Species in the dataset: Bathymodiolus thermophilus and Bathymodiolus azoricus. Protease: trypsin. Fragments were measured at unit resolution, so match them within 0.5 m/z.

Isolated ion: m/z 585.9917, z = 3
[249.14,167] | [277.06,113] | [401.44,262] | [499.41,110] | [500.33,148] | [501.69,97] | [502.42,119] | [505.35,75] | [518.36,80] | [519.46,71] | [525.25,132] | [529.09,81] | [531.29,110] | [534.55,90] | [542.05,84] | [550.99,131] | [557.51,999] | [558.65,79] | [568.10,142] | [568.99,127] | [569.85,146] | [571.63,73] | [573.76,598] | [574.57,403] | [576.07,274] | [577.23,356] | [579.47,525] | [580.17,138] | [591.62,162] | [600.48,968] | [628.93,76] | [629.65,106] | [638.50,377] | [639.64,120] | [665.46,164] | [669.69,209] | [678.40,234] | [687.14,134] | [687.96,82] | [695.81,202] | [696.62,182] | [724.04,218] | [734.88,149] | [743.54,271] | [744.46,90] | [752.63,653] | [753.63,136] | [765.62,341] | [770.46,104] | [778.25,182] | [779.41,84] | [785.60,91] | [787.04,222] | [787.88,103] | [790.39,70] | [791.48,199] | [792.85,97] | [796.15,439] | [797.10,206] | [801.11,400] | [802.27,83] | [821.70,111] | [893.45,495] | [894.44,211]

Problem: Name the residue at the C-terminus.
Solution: R (arginine).

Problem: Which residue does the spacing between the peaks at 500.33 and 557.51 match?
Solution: The match is glycine (G): gap 57.18, residue mass 57.02.

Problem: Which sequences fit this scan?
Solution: KLLDSGEAGDNVGVLLR
Confidence in the match: near certain
Other candidates: none in contention

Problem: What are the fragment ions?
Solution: y3 (401.44), y4 (500.33), b11++ (550.99), y5 (557.51), y5 M+1 (558.65), y12++ or b12++ (600.48), b13++ (628.93), y6-H2O (638.50), y6-H2O M+1 (639.64), b14++ (678.40), b7 (743.54), b7 M+1 (744.46), y7-H2O (752.63), y7-H2O M+1 (753.63), y7 (770.46), b16++ (791.48)

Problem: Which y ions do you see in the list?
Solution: y3, y4, y5 and y7.